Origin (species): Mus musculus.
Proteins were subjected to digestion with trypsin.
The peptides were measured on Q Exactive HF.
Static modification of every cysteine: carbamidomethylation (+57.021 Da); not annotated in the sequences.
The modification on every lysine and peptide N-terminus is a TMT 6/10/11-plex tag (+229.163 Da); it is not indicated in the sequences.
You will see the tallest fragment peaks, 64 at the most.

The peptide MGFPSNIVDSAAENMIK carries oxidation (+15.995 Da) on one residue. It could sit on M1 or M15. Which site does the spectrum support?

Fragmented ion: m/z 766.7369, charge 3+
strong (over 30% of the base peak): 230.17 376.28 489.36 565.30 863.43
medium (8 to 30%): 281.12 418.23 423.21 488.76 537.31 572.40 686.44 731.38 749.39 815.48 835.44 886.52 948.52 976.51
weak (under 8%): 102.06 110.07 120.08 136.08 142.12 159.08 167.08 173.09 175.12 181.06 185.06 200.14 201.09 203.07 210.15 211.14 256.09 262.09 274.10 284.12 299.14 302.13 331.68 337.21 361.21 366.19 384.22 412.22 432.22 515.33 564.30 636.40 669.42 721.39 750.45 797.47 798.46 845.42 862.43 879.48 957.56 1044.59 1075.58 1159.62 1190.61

It is M15, and not M1, that fits b3 at 565.30, b6 at 863.43 and b7 at 976.51. Modified at M15: MGFPSNIVDSAAENM[Oxidation]IK.

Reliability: 99%
Marked peaks: {"102.06": "Imm-E", "120.08": "Imm-F", "159.08": "int(SA)", "173.09": "int(AE-CO)", "185.06": "int(DS-H2O)", "201.09": "int(AE)", "203.07": "int(DS)", "230.17": "intact tag", "256.09": "int(DSA-H2O)", "262.09": "int(NM[Oxidation])", "274.10": "int(DSA)", "281.12": "int(PSN-H2O)", "284.12": "int(VDS-H2O)", "299.14": "int(PSN)", "302.13": "int(VDS)", "361.21": "b1", "376.28": "y1", "412.22": "int(PSNI)", "418.23": "b2", "489.36": "y2", "537.31": "a3", "565.30": "b3", "572.40": "y3-CH4SO", "636.40": "y3", "686.44": "y4-CH4SO", "721.39": "a5", "731.38": "b5-H2O", "749.39": "b5", "815.48": "y5-CH4SO", "835.44": "a6", "845.42": "b6-H2O", "863.43": "b6", "879.48": "y5", "886.52": "y6-CH4SO", "948.52": "a7", "957.56": "y7-CH4SO", "976.51": "b7", "1044.59": "y8-CH4SO", "1075.58": "b8", "1159.62": "y9-CH4SO", "1190.61": "b9"}